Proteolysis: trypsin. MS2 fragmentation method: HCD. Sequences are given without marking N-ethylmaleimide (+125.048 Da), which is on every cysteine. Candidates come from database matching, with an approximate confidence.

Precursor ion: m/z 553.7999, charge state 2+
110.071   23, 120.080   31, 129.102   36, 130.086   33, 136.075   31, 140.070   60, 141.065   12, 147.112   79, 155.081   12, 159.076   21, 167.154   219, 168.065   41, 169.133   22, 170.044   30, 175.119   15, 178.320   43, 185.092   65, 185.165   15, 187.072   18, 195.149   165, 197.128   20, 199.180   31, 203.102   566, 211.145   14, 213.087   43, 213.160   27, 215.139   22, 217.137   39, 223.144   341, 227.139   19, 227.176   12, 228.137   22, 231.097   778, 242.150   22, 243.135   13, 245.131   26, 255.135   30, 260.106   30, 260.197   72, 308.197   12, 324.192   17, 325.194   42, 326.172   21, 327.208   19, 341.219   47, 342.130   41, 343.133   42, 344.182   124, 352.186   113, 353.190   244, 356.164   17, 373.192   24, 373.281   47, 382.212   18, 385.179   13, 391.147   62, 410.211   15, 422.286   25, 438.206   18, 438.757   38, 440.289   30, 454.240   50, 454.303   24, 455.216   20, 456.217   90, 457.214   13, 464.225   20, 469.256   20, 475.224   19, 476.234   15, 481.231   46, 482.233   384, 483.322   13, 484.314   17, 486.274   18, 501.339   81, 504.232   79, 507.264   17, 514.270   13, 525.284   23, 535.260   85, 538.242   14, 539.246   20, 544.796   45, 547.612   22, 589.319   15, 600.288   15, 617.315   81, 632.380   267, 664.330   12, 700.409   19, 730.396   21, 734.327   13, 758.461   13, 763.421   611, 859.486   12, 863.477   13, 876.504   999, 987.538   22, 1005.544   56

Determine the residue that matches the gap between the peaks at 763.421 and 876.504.
Gap of 113.083 observed, consistent with residue mass 113.084 for leucine or isoleucine (L/I).

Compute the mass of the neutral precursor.
With 1.00728 as the proton mass, (m/z − 1.00728) × 2 = 1105.585 Da.

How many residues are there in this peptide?
Peptide length = 9 residues.

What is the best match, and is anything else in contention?
#1 TEIMMQILK - 0.99

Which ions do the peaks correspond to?
876.504 (y7), 231.097 (b2), 763.421 (y6), 203.102 (a2), 632.380 (y5), 344.182 (b3), 501.339 (y4), 504.232 (internal IMMQ), 147.112 (y1), 260.197 (y2), 391.147 (internal MMQ), 1005.544 (y8), 373.281 (y3), 544.796 (prec-H2O++), 213.087 (b2-H2O), 217.137 (internal IM-CO), 438.757 (y7++), 129.102 (y1-H2O), 130.086 (y1-NH3), 199.180 (internal IL-CO), 260.106 (internal MQ), 245.131 (internal IM), 373.192 (internal MQI), 987.538 (y8-H2O), 215.139 (internal EI-CO), 242.150 (internal QI), 326.172 (b3-H2O), 475.224 (b4), 382.212 (y6++), 486.274 (internal MQIL), 484.314 (y4-NH3), 243.135 (internal EI), 457.214 (b4-H2O), 734.327 (b6), 227.176 (internal IL)

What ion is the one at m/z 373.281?
At m/z 373.281: y3, corresponding to the last 3 residues (ILK), charge 1+.

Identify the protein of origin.
RHTO0S10e05688g1_1 (RHTO0S_10e05688g, A0A061B6Z9, Rhodotorula toruloides), residues 82 to 90 (other genes whose proteins hold it: 2).